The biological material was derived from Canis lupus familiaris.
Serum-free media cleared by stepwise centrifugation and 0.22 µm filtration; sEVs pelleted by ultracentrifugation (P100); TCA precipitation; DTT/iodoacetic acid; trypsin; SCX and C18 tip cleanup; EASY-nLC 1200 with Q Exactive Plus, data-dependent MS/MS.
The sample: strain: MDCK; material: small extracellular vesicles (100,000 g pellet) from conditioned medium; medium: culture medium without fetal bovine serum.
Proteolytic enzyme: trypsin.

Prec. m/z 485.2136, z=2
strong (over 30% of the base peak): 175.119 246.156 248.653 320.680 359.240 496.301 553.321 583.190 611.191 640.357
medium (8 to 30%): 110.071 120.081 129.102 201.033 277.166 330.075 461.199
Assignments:
175.12 → y1 +R
246.16 → y2 +A
359.24 → y3 +L
496.30 → y4 +H
248.65 → y4^2
553.32 → y5 +G
277.17 → y5^2
640.36 → y6 +S
320.68 → y6^2
201.03 → b2 +C[Pyro-carbamidomethyl]G
330.08 → b3 +E
611.19 → b6 +SGH
583.19 → a6
110.07 → Imm-H
Assignment: C[Pyro-carbamidomethyl]GESGHLAR
Est. probability: 0.75